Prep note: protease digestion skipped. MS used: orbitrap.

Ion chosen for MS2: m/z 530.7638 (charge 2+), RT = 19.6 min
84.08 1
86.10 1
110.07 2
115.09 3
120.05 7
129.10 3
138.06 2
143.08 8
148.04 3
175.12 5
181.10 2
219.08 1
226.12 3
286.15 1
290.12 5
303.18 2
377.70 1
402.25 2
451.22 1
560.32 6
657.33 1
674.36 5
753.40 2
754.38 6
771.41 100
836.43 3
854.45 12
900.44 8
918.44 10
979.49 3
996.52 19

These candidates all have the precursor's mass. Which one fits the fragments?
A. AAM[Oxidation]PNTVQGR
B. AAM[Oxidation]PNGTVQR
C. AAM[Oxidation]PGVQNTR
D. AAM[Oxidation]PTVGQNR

Choice B, AAM[Oxidation]PNGTVQR.

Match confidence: confident, 99%
Peak identities:
| m/z | ion |
|---|---|
| 115.09 | a2 |
| 143.08 | b2 |
| 175.12 | y1 |
| 219.08 | AM[Oxidation] internal |
| 226.12 | b3-CH4SO |
| 286.15 | y2-NH3 |
| 290.12 | b3 |
| 303.18 | y2 |
| 377.70 | y7-NH3++ |
| 402.25 | y3 |
| 451.22 | y8-NH3++ |
| 560.32 | y5 |
| 657.33 | y6-NH3 |
| 674.36 | y6 |
| 753.40 | y7-H2O |
| 754.38 | y7-NH3 |
| 771.41 | y7 |
| 854.45 | y8-CH4SO |
| 900.44 | y8-H2O |
| 918.44 | y8 |